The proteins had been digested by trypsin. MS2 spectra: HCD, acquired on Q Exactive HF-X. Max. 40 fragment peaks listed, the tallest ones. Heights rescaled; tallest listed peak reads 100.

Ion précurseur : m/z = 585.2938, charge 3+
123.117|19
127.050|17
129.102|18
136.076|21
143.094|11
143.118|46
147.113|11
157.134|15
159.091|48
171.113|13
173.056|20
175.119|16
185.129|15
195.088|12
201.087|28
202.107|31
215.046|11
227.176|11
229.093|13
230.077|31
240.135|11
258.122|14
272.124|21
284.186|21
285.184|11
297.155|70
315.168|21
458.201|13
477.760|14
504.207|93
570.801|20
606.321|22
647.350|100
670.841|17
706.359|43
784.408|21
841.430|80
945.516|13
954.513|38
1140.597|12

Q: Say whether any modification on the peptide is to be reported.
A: No modification to report.

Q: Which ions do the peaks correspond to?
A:
143.118 GI-CO internal
157.134 IA-CO internal
159.091 W immonium
171.113 GI internal
173.056 b2
185.129 IA internal
195.088 GH internal
201.087 AE internal
230.077 b3
258.122 AW internal
272.124 AEA internal
458.201 AEAW internal
477.760 y8(2+)
570.801 y9(2+)
606.321 y10(2+)
647.350 y5
670.841 y11(2+)
706.359 y12(2+)
784.408 y6
841.430 y7
954.513 y8
1140.597 y9

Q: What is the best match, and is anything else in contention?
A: GDGIAEAWLGHPIFRD
Posterior probability: 99%